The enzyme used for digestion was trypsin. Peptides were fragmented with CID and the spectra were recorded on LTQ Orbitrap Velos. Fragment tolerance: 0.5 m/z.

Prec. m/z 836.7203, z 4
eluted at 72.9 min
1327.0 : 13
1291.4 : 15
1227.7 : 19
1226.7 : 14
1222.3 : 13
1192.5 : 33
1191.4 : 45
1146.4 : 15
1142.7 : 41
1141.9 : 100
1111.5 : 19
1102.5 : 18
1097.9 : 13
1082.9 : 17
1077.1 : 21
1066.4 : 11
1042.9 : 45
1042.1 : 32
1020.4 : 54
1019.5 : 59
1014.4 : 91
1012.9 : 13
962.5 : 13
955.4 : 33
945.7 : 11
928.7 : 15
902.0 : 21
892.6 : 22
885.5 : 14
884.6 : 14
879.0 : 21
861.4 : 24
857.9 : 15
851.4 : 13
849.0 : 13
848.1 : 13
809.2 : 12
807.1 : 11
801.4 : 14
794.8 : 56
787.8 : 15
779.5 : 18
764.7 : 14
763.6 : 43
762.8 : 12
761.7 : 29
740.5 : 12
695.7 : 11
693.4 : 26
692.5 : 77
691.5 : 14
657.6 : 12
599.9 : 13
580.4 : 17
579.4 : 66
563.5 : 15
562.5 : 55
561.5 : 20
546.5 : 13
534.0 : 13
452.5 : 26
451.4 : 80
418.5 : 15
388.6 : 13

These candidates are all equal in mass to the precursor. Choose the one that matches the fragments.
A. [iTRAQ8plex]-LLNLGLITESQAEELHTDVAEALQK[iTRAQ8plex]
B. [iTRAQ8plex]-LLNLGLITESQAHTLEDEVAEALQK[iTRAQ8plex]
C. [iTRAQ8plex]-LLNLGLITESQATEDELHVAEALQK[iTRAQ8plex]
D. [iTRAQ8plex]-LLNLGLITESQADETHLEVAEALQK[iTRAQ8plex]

B, that is, [iTRAQ8plex]-LLNLGLITESQAHTLEDEVAEALQK[iTRAQ8plex].

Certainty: firm
Marked peaks:
b1+ 418.5
y1+ 451.4
y1+ isotope 452.5
y2-H2O+ 561.5
y2+ 579.4
y2+ isotope 580.4
y3+ 692.5
y3+ isotope 693.4
b4-H2O+ 740.5
y4+ 763.6
y4+ isotope 764.7
b12++ 779.5
b13++ 848.1
y5+ 892.6
b6+ 928.7
y6-H2O+ 945.7
b15++ 955.4
b16++ 1019.5
b17++ 1077.1
b18++ 1141.9
b19++ 1191.4
b20++ 1226.7
b21++ 1291.4
b22++ 1327.0